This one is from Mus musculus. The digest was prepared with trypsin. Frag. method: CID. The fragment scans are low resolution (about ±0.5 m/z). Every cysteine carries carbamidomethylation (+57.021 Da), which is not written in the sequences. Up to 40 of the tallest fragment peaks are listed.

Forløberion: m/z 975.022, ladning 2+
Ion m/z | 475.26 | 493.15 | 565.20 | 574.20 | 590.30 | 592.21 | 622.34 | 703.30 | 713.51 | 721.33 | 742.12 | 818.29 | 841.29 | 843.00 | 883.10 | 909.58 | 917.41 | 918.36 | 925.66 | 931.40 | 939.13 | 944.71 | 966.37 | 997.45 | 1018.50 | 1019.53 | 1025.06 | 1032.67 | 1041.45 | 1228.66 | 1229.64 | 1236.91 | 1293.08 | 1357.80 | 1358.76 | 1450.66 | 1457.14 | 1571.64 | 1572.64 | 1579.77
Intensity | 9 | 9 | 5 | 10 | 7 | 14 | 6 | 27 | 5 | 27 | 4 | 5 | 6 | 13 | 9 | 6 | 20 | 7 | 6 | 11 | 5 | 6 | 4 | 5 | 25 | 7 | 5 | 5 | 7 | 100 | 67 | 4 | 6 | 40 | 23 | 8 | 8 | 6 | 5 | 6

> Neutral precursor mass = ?
From (m/z − 1.00728) × 2 we get 1948.029 Da.

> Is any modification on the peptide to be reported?
Yes, the following: a heavy SILAC label on K17.

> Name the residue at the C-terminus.
K = lysine.

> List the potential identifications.
TYLDVEPITGFTLQFAK(+6), probability 99%

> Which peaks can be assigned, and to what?
y(11) (1228.66); y(11) iso1 (1229.64); y(12) (1357.80); b(6) (721.33); b(6)-H2O (703.30); y(9) (1018.50); y(12) iso1 (1358.76); y(8) (917.41); b(5) (592.21); y(15)^2+ (843.00); b(8) (931.40); b(5)-H2O (574.20); b(4)-H2O (475.26); b(4) (493.15); b(13) (1450.66); y(9) iso1 (1019.53); y(8) iso1 (918.36); y(14) (1571.64); y(14) iso1 (1572.64); b(7) (818.29); y(6) (713.51)

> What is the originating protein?
Platelet glycoprotein 4 (Cd36, Q08857), residues 369 to 385.

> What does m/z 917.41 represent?
m/z 917.41 = y(8); the last 8 residues (GFTLQFAK), charge 1+.

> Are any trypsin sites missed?
No missed cleavages.